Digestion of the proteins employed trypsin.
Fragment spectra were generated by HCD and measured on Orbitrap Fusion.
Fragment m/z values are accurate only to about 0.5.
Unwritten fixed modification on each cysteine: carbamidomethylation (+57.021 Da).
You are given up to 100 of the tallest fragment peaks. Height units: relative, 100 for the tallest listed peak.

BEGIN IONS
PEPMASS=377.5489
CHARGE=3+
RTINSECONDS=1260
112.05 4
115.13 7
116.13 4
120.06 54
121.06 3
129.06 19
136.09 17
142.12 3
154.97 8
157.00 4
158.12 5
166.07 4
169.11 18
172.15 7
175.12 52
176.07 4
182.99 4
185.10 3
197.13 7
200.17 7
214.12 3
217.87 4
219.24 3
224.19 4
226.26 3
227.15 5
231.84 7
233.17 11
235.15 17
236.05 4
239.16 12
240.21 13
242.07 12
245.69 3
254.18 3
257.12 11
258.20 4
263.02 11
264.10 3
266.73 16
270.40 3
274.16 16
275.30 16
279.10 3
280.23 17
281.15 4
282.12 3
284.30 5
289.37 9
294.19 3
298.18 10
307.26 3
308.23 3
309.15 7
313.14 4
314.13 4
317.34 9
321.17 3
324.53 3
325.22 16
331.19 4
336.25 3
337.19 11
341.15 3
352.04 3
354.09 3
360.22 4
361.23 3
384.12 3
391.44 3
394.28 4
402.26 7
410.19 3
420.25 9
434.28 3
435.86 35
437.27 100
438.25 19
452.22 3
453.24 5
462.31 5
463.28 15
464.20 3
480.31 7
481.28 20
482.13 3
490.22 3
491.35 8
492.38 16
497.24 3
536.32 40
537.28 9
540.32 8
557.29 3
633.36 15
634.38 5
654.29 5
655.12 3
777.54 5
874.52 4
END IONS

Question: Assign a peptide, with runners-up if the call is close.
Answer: QKPGSPVYVR
Certainty: almost certain
Other possibilities: none close

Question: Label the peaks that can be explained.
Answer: y1 175.12, y2 274.16, y3 437.27, y4 536.32, y5 633.36, y5(2+) 317.34, y8 874.52, b2 257.12, b2(2+) 129.06, b6(2+) 298.18, b2-H2O 239.16, b2-NH3 240.21, b3-NH3 337.19, b6-H2O(2+) 289.37, y3-NH3 or b8-H2O(2+) 420.25, Imm-Y 136.09, y3+i 438.25, y4+i 537.28, y5+i 634.38

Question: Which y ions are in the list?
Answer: y1, y2, y3, y4, y5 and y8.

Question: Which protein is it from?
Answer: UTP--glucose-1-phosphate uridylyltransferase (galU, A0A147J8P4, Sphingomonas sanguinis), residues 95 to 104 (not unique: other genes encoding it, 1).